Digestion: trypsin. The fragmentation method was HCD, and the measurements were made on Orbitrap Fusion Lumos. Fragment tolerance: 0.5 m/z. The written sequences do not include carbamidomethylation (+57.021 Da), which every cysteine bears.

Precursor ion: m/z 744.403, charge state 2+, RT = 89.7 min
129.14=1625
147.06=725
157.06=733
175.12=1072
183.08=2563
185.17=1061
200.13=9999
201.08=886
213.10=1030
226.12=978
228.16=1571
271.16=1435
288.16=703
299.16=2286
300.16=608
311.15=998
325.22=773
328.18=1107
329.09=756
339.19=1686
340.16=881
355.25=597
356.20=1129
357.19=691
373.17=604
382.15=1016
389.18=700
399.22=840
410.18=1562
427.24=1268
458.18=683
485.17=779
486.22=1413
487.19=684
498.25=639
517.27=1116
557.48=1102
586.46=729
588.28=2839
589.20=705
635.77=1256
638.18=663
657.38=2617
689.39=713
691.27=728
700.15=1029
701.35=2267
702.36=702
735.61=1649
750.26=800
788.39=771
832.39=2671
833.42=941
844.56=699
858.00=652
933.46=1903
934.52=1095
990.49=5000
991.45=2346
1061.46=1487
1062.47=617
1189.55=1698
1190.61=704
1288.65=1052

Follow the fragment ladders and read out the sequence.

Neutral mass 1486.791 Da (precursor m/z 744.403, 2+).

We read the y series from the C-terminus, starting from water plus a proton (19.018):
y1 175.12: +156.10 = R
y2 288.16: +113.04 = L/I
y3 389.18: +101.02 = T
y4 517.27: +128.09 = K/Q
y5 588.28: +71.01 = A
y6 701.35: +113.07 = L/I
y7 832.39: +131.04 = M
y8 933.46: +101.07 = T
y9 990.49: +57.03 = G
y10 1061.46: +70.97 = A
y 1189.55: +128.09 = a gap, perhaps K/Q, or A + G
y 1288.65: +99.10 = V
From the final y ion to the full peptide (MH+): 199.15 = a gap, perhaps A + K/Q

b series read N-terminus first; origin at a proton (1.007):
b2 200.13: +199.12 = a gap, perhaps A + K/Q
b3 299.16: +99.03 = V
b4 356.20: +57.04 = G
b5 427.24: +71.04 = A
b6 498.25: +71.01 = A

Combined: <199.12>VGAAGTMLA(K/Q)TLR. These steps give only the mass of each gap. Each L may be isoleucine.

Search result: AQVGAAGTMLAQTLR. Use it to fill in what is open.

199.12: AQ, 199.096 by calculation
Peptide mass: 1486.793 Da (calculated).

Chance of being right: 0.99
Matched peaks:
175.12 y1 +R
288.16 y2 +L
389.18 y3 +T
517.27 y4 +Q
588.28 y5 +A
701.35 y6 +L
832.39 y7 +M
933.46 y8 +T
990.49 y9 +G
1061.46 y10 +A
1189.55 y12 +GA
1288.65 y13 +V
200.13 b2 +AQ
299.16 b3 +V
356.20 b4 +G
427.24 b5 +A
498.25 b6 +A
157.06 y1-H2O
458.18 y8-H2O++
586.46 y12-H2O++
635.77 y13-H2O++
183.08 b2-NH3
339.19 b4-NH3
410.18 b5-NH3
638.18 b8-H2O
328.18 a4
399.22 a5
271.16 a3 or y2-NH3
735.61 precursor-H2O++
589.20 y5 isotope
702.36 y6 isotope
833.42 y7 isotope
934.52 y8 isotope
991.45 y9 isotope
1062.47 y10 isotope
1190.61 y12 isotope